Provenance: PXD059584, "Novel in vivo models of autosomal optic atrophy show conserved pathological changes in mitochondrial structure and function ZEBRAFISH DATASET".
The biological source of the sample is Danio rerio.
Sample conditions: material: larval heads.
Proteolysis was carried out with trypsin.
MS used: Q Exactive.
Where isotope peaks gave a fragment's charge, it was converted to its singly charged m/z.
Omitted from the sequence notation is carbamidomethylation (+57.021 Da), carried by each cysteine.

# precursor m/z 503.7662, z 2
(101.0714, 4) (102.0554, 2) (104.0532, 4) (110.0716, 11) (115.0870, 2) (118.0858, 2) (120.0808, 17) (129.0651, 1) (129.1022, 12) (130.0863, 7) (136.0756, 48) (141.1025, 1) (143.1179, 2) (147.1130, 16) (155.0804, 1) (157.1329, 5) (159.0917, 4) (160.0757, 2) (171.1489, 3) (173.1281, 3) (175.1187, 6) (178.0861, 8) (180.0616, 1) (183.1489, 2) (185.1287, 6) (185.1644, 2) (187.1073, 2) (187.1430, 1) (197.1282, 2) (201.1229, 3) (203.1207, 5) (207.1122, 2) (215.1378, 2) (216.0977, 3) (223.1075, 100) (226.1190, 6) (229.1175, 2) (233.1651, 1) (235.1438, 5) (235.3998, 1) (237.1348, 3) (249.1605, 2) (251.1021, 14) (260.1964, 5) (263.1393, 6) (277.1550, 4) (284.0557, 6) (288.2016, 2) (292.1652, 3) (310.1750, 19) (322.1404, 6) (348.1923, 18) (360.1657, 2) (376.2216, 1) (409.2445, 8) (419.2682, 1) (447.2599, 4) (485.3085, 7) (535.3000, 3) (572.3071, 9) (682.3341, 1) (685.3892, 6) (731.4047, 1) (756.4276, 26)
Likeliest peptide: SYAIYVYK
Match probability: 99%
Not ruled out: nothing close
Molecular formula: C50H71N9O13
Theoretical neutral mass: 1005.5171 Da
Error: +0.7 ppm
Intensity explained: 70%
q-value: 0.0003
Order taken from the database: S1-Y2
Annotation: 147.1130: y1 +K, 310.1750: y2 +Y, 409.2445: y3 +V, 572.3071: y4 +Y, 685.3892: y5 +I, 756.4276: y6 +A, 251.1021: b2 +SY, 322.1404: b3 +A, 129.1022: y1-H2O, 130.0863: y1-NH3, 292.1652: y2-H2O, 223.1075: a2, 157.1329: int AI-CO, 185.1287: int AI, 235.1438: int YV-CO, 249.1605: int IY-CO, 263.1393: int YV, 277.1550: int IY, 348.1923: int YAI, 376.2216: int IYV, 447.2599: int AIYV, 136.0756: Imm-Y